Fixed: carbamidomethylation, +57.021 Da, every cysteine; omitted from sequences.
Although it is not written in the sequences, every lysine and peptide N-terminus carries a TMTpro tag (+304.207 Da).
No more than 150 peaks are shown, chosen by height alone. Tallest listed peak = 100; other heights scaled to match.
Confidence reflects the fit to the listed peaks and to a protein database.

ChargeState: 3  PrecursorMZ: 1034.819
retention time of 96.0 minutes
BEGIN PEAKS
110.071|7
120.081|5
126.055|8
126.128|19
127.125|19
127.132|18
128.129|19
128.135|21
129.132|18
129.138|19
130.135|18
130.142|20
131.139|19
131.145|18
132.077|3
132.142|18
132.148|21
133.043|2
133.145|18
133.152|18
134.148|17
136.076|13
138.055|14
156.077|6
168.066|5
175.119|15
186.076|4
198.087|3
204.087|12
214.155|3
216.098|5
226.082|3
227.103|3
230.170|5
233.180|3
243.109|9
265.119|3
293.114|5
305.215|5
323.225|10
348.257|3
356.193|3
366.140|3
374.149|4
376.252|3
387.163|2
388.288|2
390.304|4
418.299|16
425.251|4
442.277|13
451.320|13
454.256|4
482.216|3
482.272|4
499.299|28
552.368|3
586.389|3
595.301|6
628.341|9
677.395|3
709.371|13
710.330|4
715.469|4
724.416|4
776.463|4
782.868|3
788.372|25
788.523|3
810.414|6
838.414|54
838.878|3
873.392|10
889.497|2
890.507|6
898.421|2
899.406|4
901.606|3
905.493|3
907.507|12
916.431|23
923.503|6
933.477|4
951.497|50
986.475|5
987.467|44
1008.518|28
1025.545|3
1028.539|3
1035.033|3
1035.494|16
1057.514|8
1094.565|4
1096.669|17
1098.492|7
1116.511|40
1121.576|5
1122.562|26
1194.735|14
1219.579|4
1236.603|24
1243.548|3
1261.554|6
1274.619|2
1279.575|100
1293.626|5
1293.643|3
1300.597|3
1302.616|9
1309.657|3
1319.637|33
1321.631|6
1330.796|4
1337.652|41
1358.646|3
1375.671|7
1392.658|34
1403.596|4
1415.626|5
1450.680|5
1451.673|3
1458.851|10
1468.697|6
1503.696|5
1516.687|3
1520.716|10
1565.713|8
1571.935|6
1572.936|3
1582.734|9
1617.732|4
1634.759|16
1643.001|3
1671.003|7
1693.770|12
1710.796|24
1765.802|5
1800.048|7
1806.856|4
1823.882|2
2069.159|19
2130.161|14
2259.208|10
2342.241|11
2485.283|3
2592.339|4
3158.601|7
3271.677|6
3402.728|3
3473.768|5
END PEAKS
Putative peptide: LMCELGNNTMNQIYEAQCEGPGIR
Assignment confidence: high, 99%
Modified residues: only the fixed ones
Chemical formula: C122[13C]7H209N35[15N]2O43S4
Explained intensity: 72%
Bonds covered: 20 of 23
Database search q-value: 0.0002
Precursor neutral mass: 3101.435 Da
Peaks accounted for: 175.119 = y1+ +R | 442.277 = y4+ +PGI | 499.299 = y5+ +G | 628.341 = y6+ +E | 788.372 = y7+ +C | 916.431 = y8+ +Q | 987.467 = y9+ +A | 1116.511 = y10+ +E | 1279.575 = y11+ +Y | 1392.658 = y12+ +I | 1520.716 = y13+ +Q | 1634.759 = y14+ +N | 1765.802 = y15+ +M | 418.299 = b1+ +L | 709.371 = b3+ +MC | 838.414 = b4+ +E | 951.497 = b5+ +L | 1008.518 = b6+ +G | 1122.562 = b7+ +N | 1236.603 = b8+ +N | 1337.652 = b9+ +T | 1468.697 = b10+ +M | 1582.734 = b11+ +N | 1710.796 = b12+ +Q | 1823.882 = b13+ +I | 425.251 = y4-NH3+ | 482.272 = y5-NH3+ | 898.421 = y8-H2O+ | 899.406 = y8-NH3+ | 1098.492 = y10-H2O+ | 1261.554 = y11-H2O+ | 1503.696 = y13-NH3+ | 1617.732 = y14-NH3+ | 1219.579 = b8-NH3+ | 1319.637 = b9-H2O+ | 1450.680 = b10-H2O+ | 1565.713 = b11-NH3+ | 1693.770 = b12-NH3+ | 1806.856 = b13-NH3+ | 390.304 = a1+ | 810.414 = a4+ | 923.503 = a5+ | 1094.565 = a7+ | 1309.657 = a9+ | 198.087 = internal-NT-H2O | 216.098 = internal-NT | 243.109 = internal-NQ | 265.119 = internal-YE-CO | 293.114 = internal-YE | 356.193 = internal-NQI | 374.149 = internal-MNQ | 387.163 = internal-GNNT | 133.043 = C(cam) immonium | 136.076 = Y immonium | 305.215 = tag ion | 126.128 = reporter | 127.125 = reporter | 127.132 = reporter | 128.129 = reporter | 128.135 = reporter | 129.132 = reporter | 129.138 = reporter | 130.135 = reporter | 130.142 = reporter | 131.139 = reporter | 131.145 = reporter | 132.142 = reporter | 132.148 = reporter | 133.145 = reporter | 133.152 = reporter | 134.148 = reporter | 1451.673 = b10-H2O+ 13C

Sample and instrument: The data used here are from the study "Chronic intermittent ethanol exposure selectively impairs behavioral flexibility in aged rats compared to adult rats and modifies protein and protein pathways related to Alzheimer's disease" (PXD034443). Origin (species): Rattus norvegicus. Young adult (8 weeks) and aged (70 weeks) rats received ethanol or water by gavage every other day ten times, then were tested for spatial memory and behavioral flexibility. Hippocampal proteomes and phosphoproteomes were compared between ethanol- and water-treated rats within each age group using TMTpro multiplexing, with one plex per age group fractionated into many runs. Recorded for this sample: material: hippocampus; time: young adult (8 weeks old at start); tmt mix: ethanol gavage and water gavage rats; fraction: 1. The proteins had been digested by trypsin. MS/MS acquired on Q Exactive HF.